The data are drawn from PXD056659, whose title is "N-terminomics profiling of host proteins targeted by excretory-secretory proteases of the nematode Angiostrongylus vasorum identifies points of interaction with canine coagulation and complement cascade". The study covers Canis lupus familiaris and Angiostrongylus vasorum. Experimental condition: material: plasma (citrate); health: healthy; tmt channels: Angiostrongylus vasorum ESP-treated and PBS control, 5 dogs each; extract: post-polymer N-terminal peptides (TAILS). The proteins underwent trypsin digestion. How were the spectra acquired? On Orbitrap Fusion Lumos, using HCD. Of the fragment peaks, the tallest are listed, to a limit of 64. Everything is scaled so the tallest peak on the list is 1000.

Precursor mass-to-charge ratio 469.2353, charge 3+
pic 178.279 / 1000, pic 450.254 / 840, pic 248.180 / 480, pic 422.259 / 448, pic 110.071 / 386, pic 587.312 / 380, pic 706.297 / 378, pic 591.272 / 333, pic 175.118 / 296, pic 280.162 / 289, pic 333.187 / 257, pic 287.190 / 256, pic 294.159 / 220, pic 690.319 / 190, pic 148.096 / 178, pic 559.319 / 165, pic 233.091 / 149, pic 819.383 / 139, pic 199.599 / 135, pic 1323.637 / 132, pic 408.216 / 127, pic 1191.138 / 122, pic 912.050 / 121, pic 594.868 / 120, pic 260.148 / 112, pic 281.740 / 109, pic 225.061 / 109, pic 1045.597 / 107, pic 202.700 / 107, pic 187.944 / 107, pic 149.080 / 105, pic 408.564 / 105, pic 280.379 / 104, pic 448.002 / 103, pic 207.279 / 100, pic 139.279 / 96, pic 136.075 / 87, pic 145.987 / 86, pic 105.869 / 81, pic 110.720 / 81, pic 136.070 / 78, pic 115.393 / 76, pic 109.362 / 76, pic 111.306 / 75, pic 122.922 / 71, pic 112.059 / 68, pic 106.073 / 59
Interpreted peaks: 175.118 = y(1) +R | 333.187 = y(3) +GT | 591.272 = y(5) +EE | 706.297 = y(6) +N[Deamidated] | 819.383 = y(7) +L | 287.190 = b(1) +[TMT6plex]-G | 450.254 = b(2) +Y | 587.312 = b(3) +H | 294.159 = b(3)²⁺ | 408.216 = b(5)²⁺ +LN[Deamidated] | 422.259 = a(2) | 559.319 = a(3) | 110.071 = imm(H) | 136.075 = imm(Y)
Best hit: [TMT6plex]-GYHLN[Deamidated]EEGTR
Reliability: firm
Mods: a TMT 6/10/11-plex tag on the N-terminus and deamidation on N5 | Molecular formula: C57[13C]4H93N16[15N]O21 | Precursor mass error: +0.3 ppm | Explained intensity: 47% | Backbone bonds with an ion: 7 of 9 | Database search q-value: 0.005 | Observed mass: 1404.684 Da | Residues whose order the peaks leave open: G8-T9